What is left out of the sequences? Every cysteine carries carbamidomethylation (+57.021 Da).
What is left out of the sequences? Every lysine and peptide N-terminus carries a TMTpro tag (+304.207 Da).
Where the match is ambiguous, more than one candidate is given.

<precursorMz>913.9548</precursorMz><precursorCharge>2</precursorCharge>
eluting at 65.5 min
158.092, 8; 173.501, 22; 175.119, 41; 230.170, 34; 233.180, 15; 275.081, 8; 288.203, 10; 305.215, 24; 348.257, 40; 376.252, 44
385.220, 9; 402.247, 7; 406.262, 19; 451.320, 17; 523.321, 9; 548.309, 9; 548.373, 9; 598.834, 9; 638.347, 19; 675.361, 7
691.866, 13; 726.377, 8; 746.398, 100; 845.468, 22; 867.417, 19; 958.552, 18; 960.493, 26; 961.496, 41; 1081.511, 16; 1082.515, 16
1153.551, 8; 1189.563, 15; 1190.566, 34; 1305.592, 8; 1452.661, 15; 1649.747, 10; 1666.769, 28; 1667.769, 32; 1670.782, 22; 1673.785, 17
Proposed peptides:
* AFDNDVDALCNLR [confident]
Mods: only the fixed ones
Monoisotopic mass: 1825.8953 Da
Mass error: -0.2 ppm
Intensity explained: 51%
Bonds covered: 9 of 12
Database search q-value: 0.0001
Taxon: Rattus norvegicus
Neutral mass: 1825.895 Da
Order taken from the database: N4-D5, V6-D7, L9-C10
Matched peaks: y6 at 746.398, b1 at 376.252, y1 at 175.119, a1 at 348.257, y8 at 960.493, cleaved tag at 305.215, b5 at 867.417, b3 at 638.347, b7 13C at 1082.515, b7 at 1081.511, y10 at 1189.563, y2 at 288.203, y3-NH3 at 385.220, b2 at 523.321, internal CN at 275.081, y1-NH3 at 158.092, y5 at 675.361, y3 at 402.247

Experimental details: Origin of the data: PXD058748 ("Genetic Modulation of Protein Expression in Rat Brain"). Species sampled: Rattus norvegicus. Recorded for this sample: material: whole brain. Proteins were subjected to digestion with trypsin. MS instrument: Orbitrap Fusion | fragmentation: HCD.